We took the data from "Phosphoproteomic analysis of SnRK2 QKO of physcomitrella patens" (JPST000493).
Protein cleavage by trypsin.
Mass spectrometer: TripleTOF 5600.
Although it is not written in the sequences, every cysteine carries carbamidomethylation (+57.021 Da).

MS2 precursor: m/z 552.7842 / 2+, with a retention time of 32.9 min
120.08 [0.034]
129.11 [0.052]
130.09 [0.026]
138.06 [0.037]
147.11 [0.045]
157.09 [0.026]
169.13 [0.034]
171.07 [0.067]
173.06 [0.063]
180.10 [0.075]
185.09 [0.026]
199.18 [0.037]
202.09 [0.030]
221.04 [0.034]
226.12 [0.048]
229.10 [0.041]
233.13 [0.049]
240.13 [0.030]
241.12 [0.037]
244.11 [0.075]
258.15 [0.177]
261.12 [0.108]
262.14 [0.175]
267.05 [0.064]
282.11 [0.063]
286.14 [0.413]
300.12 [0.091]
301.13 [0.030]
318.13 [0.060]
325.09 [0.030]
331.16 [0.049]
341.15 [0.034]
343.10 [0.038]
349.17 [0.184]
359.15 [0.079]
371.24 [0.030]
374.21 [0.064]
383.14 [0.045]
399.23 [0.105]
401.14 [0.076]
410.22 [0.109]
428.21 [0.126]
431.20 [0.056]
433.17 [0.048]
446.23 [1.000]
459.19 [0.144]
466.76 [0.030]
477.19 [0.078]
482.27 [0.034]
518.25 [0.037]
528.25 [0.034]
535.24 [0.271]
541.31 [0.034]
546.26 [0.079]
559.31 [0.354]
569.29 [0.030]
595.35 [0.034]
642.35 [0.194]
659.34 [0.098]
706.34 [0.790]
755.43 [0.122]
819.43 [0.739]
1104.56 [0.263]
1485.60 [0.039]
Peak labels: y1-NH3+ (130.09), y1+ (147.11), b2+ (173.06), internal PS (185.09), internal IM(ox)-CO (233.13), a3+ (258.15), internal IM(ox) (261.12), y2+ (262.14), internal PSD-H2O (282.11), b3+ (286.14), internal PSD (300.12), y3-H2O+ (331.16), y3+ (349.17), internal LIM(ox) (374.21), b4+ (399.23), y7++ (410.22), y4-H2O+ (428.21), y4+ (446.23), y8++ (466.76), b5-H2O+ (528.25), b5+ (546.26), y5+ (559.31), y6-CH4SO+ (642.35), b6+ (659.34), y6+ (706.34), y7-CH4SO+ (755.43), y7+ (819.43), precursor+ (1104.56)
Putative peptide: DGLIM(ox)LPSDK (prob. 99%)
Mods: oxidation on M5
Intensity explained: 74%
Bond coverage: 8 of 9
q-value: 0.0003
Neutral mass: 1103.554 Da
Order not fixed by the main ion series: D1-G2